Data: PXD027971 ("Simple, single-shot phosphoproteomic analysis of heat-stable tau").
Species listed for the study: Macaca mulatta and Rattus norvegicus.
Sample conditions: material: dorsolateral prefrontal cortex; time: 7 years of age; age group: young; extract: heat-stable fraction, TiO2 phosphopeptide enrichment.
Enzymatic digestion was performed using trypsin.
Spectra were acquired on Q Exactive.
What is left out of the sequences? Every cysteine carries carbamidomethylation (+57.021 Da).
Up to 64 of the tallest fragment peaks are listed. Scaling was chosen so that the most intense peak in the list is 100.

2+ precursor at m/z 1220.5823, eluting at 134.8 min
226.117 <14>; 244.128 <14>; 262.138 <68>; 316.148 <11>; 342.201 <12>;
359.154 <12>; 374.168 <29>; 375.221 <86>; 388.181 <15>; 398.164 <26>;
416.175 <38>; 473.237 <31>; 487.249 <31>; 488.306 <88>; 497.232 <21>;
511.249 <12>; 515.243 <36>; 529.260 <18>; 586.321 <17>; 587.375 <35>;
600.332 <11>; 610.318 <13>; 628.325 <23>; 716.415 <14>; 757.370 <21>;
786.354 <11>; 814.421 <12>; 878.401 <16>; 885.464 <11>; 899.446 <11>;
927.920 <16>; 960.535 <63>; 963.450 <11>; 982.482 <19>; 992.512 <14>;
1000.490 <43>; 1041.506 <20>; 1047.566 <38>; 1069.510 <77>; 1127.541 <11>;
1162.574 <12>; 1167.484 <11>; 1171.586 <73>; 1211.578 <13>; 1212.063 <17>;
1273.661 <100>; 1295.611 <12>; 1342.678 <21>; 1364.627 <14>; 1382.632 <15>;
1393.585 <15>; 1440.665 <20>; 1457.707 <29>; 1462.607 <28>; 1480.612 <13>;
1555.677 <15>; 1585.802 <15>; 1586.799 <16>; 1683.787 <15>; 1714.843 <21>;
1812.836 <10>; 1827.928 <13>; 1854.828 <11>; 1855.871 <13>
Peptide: VSGDGVIEKDS(ph)PESPFEVIIDK
How sure: 0.99
Mods: phosphorylation on S11 | Molecular formula: C104H167N24O41P | Calculated mass: 2439.1458 Da | Intensity explained: 90% | Cleavages seen: 16 of 21 | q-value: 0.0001 | Measured neutral mass: 2439.150 Da | Residues the ladder does not order: V1-G3, P12-E13, P15-F16, D21-K22
Explained peaks:
ion	m/z
b3-H2O	226.117
b3	244.128
y2	262.138
internal VIE	342.201
b4	359.154
internal PFE	374.168
y3	375.221
a5	388.181
b5-H2O	398.164
b5	416.175
internal PFEV	473.237
a6	487.249
y4	488.306
b6-H2O	497.232
b6	515.243
internal PFEVI	586.321
y5	587.375
a7	600.332
b7-H2O	610.318
b7	628.325
y6	716.415
b8	757.370
b17-H3PO4++	878.401
b9	885.464
y8	960.535
y16++	963.450
b10-H2O	982.482
y18-H3PO4++	992.512
b10	1000.490
y18++	1041.506
y9	1047.566
b11-H3PO4	1069.510
b11	1167.484
prec-H3PO4++	1171.586
prec-H2O++	1211.578
prec-NH3++	1212.063
y11	1273.661
b13-H3PO4	1295.611
y12-H3PO4	1342.678
b14-H3PO4	1382.632
b13	1393.585
y12	1440.665
y13-H3PO4	1457.707
b14-H2O	1462.607
b14	1480.612
y13	1555.677
y14-H3PO4	1585.802
y14-H3PO4 isotope	1586.799
y14	1683.787
y15-H3PO4	1714.843
y15	1812.836
y16-H3PO4	1827.928